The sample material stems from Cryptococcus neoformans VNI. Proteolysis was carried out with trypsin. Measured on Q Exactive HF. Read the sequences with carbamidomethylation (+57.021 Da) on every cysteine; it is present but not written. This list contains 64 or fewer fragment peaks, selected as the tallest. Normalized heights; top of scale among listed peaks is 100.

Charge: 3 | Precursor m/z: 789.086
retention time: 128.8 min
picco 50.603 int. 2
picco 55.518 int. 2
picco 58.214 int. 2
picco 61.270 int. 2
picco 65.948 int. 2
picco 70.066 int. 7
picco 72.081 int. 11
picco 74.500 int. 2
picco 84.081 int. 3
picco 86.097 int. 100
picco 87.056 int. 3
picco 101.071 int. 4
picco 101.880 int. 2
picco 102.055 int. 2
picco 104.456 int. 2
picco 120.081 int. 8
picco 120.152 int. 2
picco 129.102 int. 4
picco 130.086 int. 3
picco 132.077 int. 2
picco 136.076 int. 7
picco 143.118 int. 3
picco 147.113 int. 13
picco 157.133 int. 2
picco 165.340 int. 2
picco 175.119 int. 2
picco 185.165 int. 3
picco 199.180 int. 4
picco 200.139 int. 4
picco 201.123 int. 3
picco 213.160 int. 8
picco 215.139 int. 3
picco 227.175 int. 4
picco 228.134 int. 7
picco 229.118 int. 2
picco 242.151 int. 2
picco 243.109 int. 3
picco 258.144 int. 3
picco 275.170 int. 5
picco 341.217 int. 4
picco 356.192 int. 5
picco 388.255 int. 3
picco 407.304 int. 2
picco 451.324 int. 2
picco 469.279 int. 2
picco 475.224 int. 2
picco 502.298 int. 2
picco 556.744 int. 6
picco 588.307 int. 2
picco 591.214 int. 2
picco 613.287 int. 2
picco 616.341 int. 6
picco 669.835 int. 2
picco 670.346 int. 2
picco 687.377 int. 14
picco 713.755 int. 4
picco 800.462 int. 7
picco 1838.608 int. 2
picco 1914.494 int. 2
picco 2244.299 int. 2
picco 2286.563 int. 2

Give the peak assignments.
{"84.081": "imm. K-NH3", "86.097": "imm. L/I", "87.056": "imm. N", "101.071": "imm. Q", "102.055": "imm. E", "129.102": "y1-H2O", "130.086": "y1-NH3", "147.113": "y1", "199.180": "LL-CO internal", "200.139": "IN-CO internal", "227.175": "LL internal", "228.134": "IN internal", "242.151": "LQ internal", "258.144": "y2-NH3", "275.170": "y2", "341.217": "LLN internal", "356.192": "NLQ internal", "388.255": "y3", "502.298": "y4", "556.744": "b10²⁺", "613.287": "b11²⁺", "616.341": "y5", "669.835": "b12²⁺", "670.346": "y6-NH3", "687.377": "y6", "800.462": "y7"}

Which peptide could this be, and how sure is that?
1. HINTDSDSELLLNILANNLQK 0.99

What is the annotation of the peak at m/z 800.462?
m/z 800.462 is identified as y7, representing the last 7 residues (LANNLQK), charge 1+.